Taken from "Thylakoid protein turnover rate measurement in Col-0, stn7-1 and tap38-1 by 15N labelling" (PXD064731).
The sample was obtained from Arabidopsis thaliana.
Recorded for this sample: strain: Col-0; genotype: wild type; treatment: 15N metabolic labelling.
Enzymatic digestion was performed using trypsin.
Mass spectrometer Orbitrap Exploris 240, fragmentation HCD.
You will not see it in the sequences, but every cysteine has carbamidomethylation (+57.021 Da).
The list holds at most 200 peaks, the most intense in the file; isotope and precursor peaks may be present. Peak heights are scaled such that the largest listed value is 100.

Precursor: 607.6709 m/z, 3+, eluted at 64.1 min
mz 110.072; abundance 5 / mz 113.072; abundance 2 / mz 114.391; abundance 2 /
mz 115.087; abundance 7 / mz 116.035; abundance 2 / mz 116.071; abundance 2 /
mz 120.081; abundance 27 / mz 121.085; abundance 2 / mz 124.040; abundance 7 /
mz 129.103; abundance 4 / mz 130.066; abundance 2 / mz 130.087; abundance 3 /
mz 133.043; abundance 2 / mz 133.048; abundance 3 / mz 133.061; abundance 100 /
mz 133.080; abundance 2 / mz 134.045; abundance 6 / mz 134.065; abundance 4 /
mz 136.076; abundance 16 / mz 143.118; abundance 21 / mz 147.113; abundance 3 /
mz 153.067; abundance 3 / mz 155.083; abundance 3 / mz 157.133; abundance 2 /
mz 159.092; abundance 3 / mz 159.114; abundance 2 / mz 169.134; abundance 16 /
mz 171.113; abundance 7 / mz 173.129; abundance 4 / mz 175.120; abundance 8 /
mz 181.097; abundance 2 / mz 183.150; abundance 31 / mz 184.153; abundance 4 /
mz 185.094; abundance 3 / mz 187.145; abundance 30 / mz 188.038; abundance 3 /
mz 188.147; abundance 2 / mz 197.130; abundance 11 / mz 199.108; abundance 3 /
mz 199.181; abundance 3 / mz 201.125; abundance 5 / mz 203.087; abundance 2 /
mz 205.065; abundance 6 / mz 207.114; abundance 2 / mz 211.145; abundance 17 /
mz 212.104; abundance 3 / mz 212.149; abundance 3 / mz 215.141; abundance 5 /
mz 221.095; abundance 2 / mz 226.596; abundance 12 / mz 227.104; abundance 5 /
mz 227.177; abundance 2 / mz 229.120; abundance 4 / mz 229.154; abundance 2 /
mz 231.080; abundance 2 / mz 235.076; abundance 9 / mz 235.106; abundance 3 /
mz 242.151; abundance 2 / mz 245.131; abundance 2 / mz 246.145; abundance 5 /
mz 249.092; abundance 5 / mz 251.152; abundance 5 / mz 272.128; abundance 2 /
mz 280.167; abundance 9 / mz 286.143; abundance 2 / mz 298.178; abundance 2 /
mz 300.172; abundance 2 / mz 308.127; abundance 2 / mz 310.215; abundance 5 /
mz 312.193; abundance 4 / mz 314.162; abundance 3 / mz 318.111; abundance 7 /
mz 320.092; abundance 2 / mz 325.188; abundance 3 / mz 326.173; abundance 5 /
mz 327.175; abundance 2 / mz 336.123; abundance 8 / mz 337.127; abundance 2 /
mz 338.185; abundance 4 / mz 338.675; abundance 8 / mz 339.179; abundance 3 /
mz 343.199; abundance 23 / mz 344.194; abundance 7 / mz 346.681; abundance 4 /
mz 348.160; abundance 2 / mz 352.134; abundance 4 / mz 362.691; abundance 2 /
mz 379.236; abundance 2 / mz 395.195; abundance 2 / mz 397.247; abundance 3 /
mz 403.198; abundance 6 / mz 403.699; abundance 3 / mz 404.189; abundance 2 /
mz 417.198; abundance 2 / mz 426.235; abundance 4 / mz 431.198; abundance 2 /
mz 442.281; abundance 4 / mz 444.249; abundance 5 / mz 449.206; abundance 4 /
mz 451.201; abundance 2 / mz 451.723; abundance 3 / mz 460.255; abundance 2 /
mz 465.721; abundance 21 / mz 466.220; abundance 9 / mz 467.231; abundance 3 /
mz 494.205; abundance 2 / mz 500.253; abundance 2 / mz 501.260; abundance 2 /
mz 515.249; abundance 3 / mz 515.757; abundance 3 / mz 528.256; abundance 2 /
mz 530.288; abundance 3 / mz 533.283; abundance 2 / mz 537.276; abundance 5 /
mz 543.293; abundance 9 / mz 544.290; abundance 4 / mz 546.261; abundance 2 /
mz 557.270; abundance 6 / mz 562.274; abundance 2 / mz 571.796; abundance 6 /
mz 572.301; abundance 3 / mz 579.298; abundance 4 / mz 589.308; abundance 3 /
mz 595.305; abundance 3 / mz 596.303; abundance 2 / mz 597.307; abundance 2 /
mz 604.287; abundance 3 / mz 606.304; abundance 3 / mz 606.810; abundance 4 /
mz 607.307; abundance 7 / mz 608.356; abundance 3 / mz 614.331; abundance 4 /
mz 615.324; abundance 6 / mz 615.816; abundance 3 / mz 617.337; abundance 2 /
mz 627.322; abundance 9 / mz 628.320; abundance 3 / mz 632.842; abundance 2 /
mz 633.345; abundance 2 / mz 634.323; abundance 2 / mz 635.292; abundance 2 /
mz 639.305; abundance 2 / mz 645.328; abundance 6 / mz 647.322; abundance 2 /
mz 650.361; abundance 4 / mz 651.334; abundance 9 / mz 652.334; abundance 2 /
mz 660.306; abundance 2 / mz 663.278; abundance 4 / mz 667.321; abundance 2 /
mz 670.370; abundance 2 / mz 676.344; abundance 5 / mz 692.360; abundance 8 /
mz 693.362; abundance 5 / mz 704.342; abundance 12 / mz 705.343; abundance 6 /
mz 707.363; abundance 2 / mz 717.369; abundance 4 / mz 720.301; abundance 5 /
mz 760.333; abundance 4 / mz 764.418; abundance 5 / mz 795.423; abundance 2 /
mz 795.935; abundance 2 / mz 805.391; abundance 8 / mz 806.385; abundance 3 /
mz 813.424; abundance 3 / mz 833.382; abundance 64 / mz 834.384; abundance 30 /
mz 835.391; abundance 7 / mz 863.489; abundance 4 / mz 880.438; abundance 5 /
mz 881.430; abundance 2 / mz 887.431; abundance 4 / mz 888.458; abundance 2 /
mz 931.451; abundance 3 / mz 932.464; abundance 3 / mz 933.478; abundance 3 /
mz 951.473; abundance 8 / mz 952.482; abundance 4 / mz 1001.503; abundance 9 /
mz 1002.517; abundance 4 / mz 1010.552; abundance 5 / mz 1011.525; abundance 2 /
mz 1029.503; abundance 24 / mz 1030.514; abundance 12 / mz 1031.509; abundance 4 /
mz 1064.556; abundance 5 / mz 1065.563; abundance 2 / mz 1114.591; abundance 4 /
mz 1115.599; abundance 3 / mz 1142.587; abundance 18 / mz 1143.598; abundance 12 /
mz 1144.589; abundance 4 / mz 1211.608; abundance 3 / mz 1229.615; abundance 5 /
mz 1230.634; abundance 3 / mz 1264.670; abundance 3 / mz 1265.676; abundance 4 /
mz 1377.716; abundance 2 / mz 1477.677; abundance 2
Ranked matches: {"TLQTISLLAYLHEYR": "confident, 99%"}
Elemental formula: C84H133N21O24
Calculated monoisotopic mass: 1819.9832 Da
Mass error: +4.2 ppm
Share of listed intensity explained: 14%
Backbone bonds with an ion: 12 of 14
Observed mass: 1819.991 Da
Fragment annotation:
175.120 → y1
338.185 → y2
467.231 → y3
604.287 → y4
717.369 → y5
880.438 → y6
951.473 → y7
1064.556 → y8
1264.670 → y10
632.842 → y10 2+
215.141 → b2
343.199 → b3
444.249 → b4
795.423 → y13-NH3 2+
197.130 → b2-H2O
325.188 → b3-H2O
326.173 → b3-NH3
426.235 → b4-H2O
187.145 → a2
110.072 → H immonium
136.076 → Y immonium
188.147 → a2 isotope
327.175 → b3-NH3 isotope
633.345 → y10 2+ isotope
952.482 → y7 isotope
1065.563 → y8 isotope
1265.676 → y10 isotope
Further peaks fit a co-eluting peptide: GIDRDFEPVLSM(+15.99)TPLN, 3+, precursor 607.30. Ions: y1 133.061, b2 171.113, y2 246.145, b3 286.143, b5 557.270, b6 704.342, b7 833.382, b9 1029.503, b10 1142.587, b11 1229.615